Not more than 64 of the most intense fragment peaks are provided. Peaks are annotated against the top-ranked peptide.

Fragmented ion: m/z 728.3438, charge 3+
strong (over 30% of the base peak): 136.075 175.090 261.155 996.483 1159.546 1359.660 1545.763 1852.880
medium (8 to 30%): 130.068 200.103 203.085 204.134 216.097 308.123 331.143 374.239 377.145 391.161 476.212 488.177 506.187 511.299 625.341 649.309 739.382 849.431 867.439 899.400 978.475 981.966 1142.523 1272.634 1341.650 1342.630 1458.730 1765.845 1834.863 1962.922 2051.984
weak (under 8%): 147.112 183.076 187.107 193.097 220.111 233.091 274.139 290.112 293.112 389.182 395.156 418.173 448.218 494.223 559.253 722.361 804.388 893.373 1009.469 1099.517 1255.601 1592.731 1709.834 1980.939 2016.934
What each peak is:
ion	m/z
y1	147.112
y2	204.134
y3	261.155
y4	374.239
y5	511.299
y6	625.341
y7	739.382
y8	867.439
y9	996.483
y10	1159.546
y11	1272.634
y12	1359.660
y13	1458.730
y14	1545.763
y16	1765.845
y17	1852.880
y18	1980.939
y19	2051.984
b2	203.085
b3	331.143
b4	418.173
y2-NH3	187.107
y7-NH3	722.361
y9-H2O	978.475
y10-NH3	1142.523
y11-NH3	1255.601
y12-H2O	1341.650
y12-NH3	1342.630
y17-H2O	1834.863
y18-H2O	1962.922
y18-H2O++	981.966
b9-H2O	893.373
a2	175.090
int. AQ	200.103
int. QS	216.097
int. SVS	274.139
int. SGY-H2O	290.112
int. YE	293.112
int. SGY	308.123
int. SGYS	395.156
imm. Y	136.075
Call: MAQSGYSVSLYEQNNHIGGK
Estimated confidence: confident
Mods: none; Formula: C93H143N27O32S; Calculated monoisotopic mass: 2182.0113 Da; Share of listed intensity explained: 83%; Cleavages seen: 18 of 19; Measured neutral mass: 2182.010 Da; Order taken from the database: G5-Y6

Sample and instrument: The sample was obtained from Staphylococcus aureus. The study asks how host-mediated stress (acidic pH, neutrophils, murine abscesses) and antibiotic treatment promote antibiotic-tolerant persisters in Staphylococcus aureus. Proteomics of insoluble protein fractions was used to link protein aggregation with dormancy and regrowth. Sample details: extract: insoluble protein fraction, trypsin digest. Digestion enzyme: trypsin. Acquired on Q Exactive.